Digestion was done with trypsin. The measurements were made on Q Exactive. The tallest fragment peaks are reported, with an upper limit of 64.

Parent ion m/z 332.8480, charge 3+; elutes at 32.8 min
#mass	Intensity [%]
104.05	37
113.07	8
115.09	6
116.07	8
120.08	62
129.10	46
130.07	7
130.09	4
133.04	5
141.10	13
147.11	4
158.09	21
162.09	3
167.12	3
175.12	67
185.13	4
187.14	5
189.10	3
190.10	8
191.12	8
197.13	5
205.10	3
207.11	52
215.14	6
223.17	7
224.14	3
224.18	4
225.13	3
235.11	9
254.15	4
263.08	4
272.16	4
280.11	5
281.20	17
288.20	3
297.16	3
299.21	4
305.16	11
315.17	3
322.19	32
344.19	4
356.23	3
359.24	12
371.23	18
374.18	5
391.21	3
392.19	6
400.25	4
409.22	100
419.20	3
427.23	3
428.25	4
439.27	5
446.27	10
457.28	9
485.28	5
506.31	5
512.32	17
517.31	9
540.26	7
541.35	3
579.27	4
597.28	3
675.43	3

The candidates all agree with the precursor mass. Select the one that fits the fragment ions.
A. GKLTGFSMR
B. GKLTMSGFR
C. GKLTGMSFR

Pick C, GKLTGMSFR. The b and y ion matches total 6 for A, 5 for B and 8 for C.

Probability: 99%
Fragment assignments:
Imm-M 104.05
Imm-F 120.08
b3-H2O^2 141.10
y1-NH3 158.09
y1 175.12
int(LT-CO) 187.14
int(LT-H2O) 197.13
int(SF-CO) 207.11
int(LT) 215.14
int(SF) 235.11
int(LTG-H2O) 254.15
int(LTG) 272.16
b3-H2O 281.20
b3 299.21
y2-NH3 305.16
y2 322.19
y3-H2O 391.21
y3-NH3 392.19
b4 400.25
y3 409.22
b5-H2O 439.27
b5 457.28
y4 540.26
y5-H2O 579.27
y5 597.28